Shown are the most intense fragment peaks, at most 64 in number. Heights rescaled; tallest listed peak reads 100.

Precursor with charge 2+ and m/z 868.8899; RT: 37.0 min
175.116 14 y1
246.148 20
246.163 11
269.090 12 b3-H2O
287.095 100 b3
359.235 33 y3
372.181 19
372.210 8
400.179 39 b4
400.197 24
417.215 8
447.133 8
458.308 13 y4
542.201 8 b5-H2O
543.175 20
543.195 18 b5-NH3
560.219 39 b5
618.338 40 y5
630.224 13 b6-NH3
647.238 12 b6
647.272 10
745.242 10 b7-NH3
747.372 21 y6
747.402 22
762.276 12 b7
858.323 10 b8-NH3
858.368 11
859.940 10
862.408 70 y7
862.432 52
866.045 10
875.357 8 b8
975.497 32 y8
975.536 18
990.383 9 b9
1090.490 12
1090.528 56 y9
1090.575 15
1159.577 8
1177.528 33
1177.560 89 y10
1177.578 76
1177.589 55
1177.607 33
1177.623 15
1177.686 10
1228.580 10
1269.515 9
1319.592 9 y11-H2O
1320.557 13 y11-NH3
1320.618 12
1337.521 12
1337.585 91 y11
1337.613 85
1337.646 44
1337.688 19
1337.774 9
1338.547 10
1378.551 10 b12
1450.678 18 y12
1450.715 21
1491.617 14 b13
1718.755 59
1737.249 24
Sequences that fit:
- DGNLC(cam)SDIDEC(cam)VLAR (confidence 99%)
Modified residues: carbamidomethylation on C5 and carbamidomethylation on C11
Elemental formula: C68H113N21O28S2
Theoretical neutral mass: 1735.7505 Da
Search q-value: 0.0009
Source protein: Pro-epidermal growth factor (Egf, P01132)
Position in protein: 871-885
Residues whose order the peaks leave open: D1-N3

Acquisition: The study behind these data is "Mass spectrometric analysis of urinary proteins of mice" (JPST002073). The sample under study is from Mus musculus. Recorded for this sample: material: urine. The peptides come from proteins digested with trypsin. The instrument in this experiment was TripleTOF 5600.